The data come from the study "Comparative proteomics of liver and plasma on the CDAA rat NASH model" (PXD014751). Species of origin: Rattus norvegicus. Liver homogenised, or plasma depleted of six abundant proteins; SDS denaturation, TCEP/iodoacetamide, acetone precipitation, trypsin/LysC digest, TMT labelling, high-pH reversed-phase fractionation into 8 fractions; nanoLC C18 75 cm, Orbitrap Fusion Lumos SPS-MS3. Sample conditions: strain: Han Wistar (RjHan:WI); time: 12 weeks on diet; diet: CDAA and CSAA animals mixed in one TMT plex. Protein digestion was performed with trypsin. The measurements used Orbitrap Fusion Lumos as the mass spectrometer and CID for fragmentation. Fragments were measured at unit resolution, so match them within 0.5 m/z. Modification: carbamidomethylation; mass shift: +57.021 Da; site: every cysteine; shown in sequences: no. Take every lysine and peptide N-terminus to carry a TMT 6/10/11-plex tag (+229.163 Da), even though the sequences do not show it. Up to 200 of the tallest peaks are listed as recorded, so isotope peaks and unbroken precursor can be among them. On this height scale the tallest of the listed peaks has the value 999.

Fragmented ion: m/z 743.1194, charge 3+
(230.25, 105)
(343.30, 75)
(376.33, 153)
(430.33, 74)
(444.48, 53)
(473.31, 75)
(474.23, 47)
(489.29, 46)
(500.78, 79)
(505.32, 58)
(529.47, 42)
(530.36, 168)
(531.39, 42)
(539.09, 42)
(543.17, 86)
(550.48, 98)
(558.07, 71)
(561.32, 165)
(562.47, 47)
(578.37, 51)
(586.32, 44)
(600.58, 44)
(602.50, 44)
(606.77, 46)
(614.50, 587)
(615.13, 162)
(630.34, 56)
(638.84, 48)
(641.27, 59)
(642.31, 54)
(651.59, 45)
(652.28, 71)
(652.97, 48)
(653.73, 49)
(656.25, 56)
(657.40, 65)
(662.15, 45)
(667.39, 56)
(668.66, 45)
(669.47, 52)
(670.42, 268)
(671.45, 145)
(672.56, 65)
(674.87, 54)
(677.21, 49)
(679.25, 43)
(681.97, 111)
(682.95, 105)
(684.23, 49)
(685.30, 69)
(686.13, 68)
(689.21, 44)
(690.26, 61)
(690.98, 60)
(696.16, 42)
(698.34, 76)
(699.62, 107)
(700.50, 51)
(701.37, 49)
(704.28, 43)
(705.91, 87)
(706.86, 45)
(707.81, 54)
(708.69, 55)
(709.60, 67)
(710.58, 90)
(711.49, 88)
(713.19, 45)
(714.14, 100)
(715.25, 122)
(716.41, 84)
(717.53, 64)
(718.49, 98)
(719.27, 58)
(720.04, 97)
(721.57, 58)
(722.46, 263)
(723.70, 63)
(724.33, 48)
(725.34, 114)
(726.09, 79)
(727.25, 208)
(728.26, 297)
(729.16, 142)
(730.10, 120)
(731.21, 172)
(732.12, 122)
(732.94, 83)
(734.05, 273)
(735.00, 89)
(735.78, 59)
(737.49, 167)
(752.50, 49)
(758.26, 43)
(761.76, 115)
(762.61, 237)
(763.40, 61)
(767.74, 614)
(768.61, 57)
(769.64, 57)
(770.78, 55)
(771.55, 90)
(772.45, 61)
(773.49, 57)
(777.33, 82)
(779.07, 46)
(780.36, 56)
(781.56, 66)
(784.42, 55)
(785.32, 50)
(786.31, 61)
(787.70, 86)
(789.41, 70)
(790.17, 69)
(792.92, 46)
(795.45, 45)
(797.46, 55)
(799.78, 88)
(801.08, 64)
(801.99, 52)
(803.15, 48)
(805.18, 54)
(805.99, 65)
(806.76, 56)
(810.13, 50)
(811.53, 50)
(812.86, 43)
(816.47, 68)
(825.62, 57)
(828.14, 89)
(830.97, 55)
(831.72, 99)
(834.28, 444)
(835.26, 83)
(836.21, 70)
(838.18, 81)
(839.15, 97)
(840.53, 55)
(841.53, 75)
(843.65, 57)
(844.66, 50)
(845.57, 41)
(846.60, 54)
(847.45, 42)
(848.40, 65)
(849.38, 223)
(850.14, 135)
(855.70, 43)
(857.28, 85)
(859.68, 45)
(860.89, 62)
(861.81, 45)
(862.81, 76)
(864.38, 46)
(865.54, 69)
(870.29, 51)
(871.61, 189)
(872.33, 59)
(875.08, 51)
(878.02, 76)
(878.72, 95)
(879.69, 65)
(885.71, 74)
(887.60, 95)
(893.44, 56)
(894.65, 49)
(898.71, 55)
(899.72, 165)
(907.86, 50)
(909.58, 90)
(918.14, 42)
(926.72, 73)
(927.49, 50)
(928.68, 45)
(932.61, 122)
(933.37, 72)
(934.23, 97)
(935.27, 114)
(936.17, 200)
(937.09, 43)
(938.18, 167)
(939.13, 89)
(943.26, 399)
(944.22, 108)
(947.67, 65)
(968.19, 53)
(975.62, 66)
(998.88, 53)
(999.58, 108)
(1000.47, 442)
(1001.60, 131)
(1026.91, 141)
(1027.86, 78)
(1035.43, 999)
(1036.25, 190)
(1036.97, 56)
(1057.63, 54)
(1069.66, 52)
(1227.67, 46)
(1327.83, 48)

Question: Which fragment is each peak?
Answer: 376.33: y_1 +K, 473.31: y_2 +P, 530.36: y_3 +G, 887.60: y_4 +K, 834.28: y_11(2+), 899.72: y_12(2+) +M, 943.26: y_13(2+) +S, 343.30: b_1 +I, 430.33: b_2 +S, 561.32: b_3 +M, 849.38: b_11(2+), 614.50: b_9(2+) or y_7(2+), 1000.47: b_7 or y_5, 737.49: precursor-H2O(3+), 531.39: y_3 isotope, 562.47: b_3 isotope

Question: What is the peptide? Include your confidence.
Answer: ISMPNIDLNLKGPK (confidence 98%)